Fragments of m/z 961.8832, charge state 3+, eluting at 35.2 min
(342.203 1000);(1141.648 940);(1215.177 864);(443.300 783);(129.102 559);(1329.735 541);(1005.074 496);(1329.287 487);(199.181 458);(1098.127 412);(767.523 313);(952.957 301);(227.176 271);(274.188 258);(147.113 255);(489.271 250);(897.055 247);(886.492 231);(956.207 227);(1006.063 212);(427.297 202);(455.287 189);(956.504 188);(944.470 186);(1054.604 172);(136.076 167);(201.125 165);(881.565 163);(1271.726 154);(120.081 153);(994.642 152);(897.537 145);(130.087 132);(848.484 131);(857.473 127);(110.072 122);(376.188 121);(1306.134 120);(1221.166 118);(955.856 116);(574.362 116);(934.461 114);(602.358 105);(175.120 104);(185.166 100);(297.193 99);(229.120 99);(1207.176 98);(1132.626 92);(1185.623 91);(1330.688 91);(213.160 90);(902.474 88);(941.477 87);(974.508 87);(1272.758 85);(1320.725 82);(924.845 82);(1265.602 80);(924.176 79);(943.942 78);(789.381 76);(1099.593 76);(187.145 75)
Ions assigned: 147.113 is y1 +K, 443.300 is y4 +PAK, 767.523 is y7 +PKV, 881.565 is y8 +N, 994.642 is y9 +L, 1005.074 is y20++, 1054.604 is y21++ +V, 1098.127 is y22++ +S, 1141.648 is y23++ +S, 1215.177 is y24++ +F, 1271.726 is y25++ +L, 886.492 is y26+++ +D, 227.176 is b2 +LL, 342.203 is b3 +D, 455.287 is b4 +L, 602.358 is b5 +F, 1221.166 is b24++, 129.102 is y1-H2O, 130.087 is y1-NH3, 1132.626 is y23-H2O++, 1320.725 is y26-NH3++, 857.473 is b8-H2O, 199.181 is a2, 574.362 is a5, 956.207 is precursor-NH3+++, 185.166 is VL-CO internal, 201.125 is LS internal, 213.160 is VL internal, 229.120 is LD internal, 297.193 is PAK internal, 376.188 is DLF internal, 489.271 is LDLF internal, 120.081 is immonium F
Candidate: LLDLFSSVSEGEKAGLSGVLNPKVPAKK
Estimated confidence: 0.90
PTMs: none
Chemical formula: C130H219N33O40
Theoretical neutral mass: 2882.6117 Da
Mass error: +5.6 ppm
Intensity explained: 66%
Bond coverage: 12 of 27
Observed mass: 2882.628 Da
Residues the ladder does not order: S9-V19, P22-V24, P25-K27

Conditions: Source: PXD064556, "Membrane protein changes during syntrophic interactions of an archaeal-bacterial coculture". The study's record names Nitratidesulfovibrio vulgaris str. Hildenborough and Methanococcus maripaludis S2. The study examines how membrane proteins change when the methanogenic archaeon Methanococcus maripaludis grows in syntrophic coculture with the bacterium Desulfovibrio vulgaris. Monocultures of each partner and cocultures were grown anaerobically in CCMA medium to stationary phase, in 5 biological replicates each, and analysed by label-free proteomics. Sample details: treatment: monoculture; material: whole cells; medium: CCMA medium, anaerobic, 37 °C; time: stationary phase. Proteins were proteolysed with trypsin. Setup: Orbitrap Exploris 480, HCD.